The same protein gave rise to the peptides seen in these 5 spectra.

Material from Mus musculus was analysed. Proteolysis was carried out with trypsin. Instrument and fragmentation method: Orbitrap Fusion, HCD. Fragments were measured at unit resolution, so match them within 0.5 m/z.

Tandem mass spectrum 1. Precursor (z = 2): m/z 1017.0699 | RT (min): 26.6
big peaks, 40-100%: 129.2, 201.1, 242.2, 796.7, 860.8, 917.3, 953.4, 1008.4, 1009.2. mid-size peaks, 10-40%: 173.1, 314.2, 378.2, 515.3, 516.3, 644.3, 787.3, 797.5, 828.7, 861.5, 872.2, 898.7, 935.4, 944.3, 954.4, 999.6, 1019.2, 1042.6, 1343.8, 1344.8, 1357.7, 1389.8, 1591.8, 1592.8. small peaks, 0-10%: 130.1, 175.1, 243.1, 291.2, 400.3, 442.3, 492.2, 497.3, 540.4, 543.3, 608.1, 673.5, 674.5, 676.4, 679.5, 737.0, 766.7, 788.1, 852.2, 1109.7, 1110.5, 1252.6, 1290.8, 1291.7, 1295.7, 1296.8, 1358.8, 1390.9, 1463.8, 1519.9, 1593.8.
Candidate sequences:
  SILKPQAWRPLVEHSGSK, near certain, 99%
Peak identities: {"129.2": "y1-H2O", "173.1": "a2", "201.1": "b2", "291.2": "y3", "314.2": "b3", "378.2": "y4", "442.3": "b4", "497.3": "y5-H2O", "515.3": "y5", "516.3": "y5 M+1", "644.3": "y6", "796.7": "y14++", "828.7": "b14++", "860.8": "y15++", "872.2": "b15++", "917.3": "y16++", "953.4": "y9", "954.4": "y9 M+1", "1008.4": "precursor-H2O++", "1109.7": "y10", "1290.8": "b11", "1291.7": "b11 M+1", "1295.7": "y11", "1296.8": "y11 M+1", "1389.8": "b12", "1390.9": "b12 M+1", "1591.8": "y14", "1592.8": "y14 M+1"}

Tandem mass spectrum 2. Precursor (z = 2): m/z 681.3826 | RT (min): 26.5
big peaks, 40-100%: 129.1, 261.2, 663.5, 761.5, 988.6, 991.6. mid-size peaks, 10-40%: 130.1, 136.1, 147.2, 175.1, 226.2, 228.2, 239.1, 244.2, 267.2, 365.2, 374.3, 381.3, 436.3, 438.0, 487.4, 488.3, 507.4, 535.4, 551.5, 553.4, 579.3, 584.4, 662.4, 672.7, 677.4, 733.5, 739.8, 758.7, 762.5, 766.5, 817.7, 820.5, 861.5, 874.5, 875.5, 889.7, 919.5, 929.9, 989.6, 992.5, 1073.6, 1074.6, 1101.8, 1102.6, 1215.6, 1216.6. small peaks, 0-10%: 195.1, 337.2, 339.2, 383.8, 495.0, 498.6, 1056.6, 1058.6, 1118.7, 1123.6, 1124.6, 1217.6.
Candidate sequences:
  SRTSMVVLNINK, near certain, 99%
Peak identities: {"129.1": "y1-H2O", "147.2": "y1", "226.2": "b2-H2O", "244.2": "b2", "261.2": "y2", "374.3": "y3", "381.3": "b7++", "438.0": "b8++", "488.3": "y4", "495.0": "b9++", "584.4": "y5-NH3", "662.4": "b6", "672.7": "precursor-H2O++", "733.5": "a7", "761.5": "b7", "762.5": "b7 M+1", "874.5": "b8", "875.5": "b8 M+1", "988.6": "b9", "989.6": "b9 M+1", "1073.6": "a10", "1101.8": "b10", "1102.6": "b10 M+1", "1118.7": "y10", "1215.6": "b11"}

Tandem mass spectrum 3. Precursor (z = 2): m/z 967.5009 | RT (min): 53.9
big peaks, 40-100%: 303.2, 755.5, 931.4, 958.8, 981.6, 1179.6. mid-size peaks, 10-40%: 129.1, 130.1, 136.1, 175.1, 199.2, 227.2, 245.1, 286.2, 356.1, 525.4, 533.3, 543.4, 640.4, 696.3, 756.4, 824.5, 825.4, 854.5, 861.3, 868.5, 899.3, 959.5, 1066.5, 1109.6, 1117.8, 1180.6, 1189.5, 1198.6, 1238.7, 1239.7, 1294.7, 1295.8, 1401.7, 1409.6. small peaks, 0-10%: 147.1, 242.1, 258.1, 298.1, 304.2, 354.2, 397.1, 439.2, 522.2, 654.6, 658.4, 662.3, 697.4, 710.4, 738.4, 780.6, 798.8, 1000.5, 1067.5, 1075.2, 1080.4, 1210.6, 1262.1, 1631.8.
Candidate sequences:
  LLAARDDLLQEYTEQR, near certain, 99%
Peak identities: {"136.1": "imm(Y)", "175.1": "y1", "199.2": "a2", "227.2": "b2", "286.2": "y2-NH3", "298.1": "b3", "303.2": "y2", "525.4": "b5", "533.3": "y4", "640.4": "b6", "696.3": "y5", "697.4": "y5 M+1", "738.4": "b7-NH3", "755.5": "b7", "756.4": "b7 M+1", "825.4": "y6", "854.5": "y14++", "868.5": "b8", "958.8": "precursor-H2O++", "981.6": "b9", "1066.5": "y8", "1067.5": "y8 M+1", "1109.6": "b10", "1179.6": "y9", "1180.6": "y9 M+1", "1238.7": "b11", "1239.7": "b11 M+1", "1294.7": "y10", "1295.8": "y10 M+1", "1401.7": "b12", "1409.6": "y11", "1631.8": "b14"}

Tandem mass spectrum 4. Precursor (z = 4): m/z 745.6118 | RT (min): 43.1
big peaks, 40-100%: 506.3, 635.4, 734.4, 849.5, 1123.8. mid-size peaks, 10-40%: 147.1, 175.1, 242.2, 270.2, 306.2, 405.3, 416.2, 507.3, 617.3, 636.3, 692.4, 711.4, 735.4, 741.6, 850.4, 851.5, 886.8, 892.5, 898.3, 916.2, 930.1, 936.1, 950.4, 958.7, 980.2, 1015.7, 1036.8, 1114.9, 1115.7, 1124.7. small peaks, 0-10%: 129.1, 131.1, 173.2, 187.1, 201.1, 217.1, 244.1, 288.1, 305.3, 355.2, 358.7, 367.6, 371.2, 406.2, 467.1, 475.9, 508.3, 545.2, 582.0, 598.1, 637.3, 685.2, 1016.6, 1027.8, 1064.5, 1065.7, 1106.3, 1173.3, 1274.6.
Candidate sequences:
  SSLQENLDLKDKQASEENTDVETVMR, near certain, 99%
Peak identities: {"147.1": "a2", "175.1": "y1 or b2", "270.2": "b3-H2O", "306.2": "y2", "405.3": "y3", "406.2": "y3 M+1", "416.2": "b4", "475.9": "y8++", "506.3": "y4", "507.3": "y4 M+1", "545.2": "b5", "617.3": "y5-H2O", "635.4": "y5", "636.3": "y5 M+1", "711.4": "b19+++", "734.4": "y6", "735.4": "y6 M+1", "849.5": "y7", "850.4": "y7 M+1", "892.5": "b24+++", "898.3": "y23+++", "936.1": "y24+++ or b25+++", "950.4": "y8", "958.7": "b17++", "1015.7": "b18++", "1064.5": "y9", "1123.8": "b20++", "1173.3": "b21++"}

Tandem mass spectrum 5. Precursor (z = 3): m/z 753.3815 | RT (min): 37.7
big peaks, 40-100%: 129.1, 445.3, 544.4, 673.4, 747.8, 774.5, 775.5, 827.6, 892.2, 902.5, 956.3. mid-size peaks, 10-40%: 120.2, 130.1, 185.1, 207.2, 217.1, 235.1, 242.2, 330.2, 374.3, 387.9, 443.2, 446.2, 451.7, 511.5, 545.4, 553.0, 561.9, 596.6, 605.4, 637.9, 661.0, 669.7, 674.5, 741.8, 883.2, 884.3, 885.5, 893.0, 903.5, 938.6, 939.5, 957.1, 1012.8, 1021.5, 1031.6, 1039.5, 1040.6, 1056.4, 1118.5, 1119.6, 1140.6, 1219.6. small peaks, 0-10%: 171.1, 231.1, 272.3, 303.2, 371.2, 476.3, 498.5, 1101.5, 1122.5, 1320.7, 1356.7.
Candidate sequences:
  FSLKEFGETTSEQTEVAARK, near certain, 99%
Peak identities: {"129.1": "y1-H2O", "207.2": "a2", "217.1": "b2-H2O", "235.1": "b2", "303.2": "y2", "330.2": "b3-H2O", "374.3": "y3", "387.9": "y7++", "445.3": "y4", "446.2": "y4 M+1", "476.3": "b4", "544.4": "y5", "545.4": "y5 M+1", "561.9": "b10-H2O++", "605.4": "b5", "637.9": "y17+++", "661.0": "y12++", "673.4": "y6", "674.5": "y6 M+1", "774.5": "y7", "775.5": "y7 M+1", "827.6": "y15++", "885.5": "y8-NH3", "892.2": "y16++", "902.5": "y8", "903.5": "y8 M+1", "938.6": "b8", "939.5": "b8 M+1", "956.3": "y17++", "1012.8": "y18++", "1021.5": "b9-H2O", "1031.6": "y9", "1039.5": "b9", "1040.6": "b9 M+1", "1056.4": "y19++ or b19++", "1101.5": "y10-NH3", "1118.5": "y10", "1119.6": "y10 M+1", "1122.5": "b10-H2O", "1140.6": "b10", "1219.6": "y11", "1320.7": "y12", "1356.7": "b12"}

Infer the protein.
Supervillin (Svil, Q8K4L3).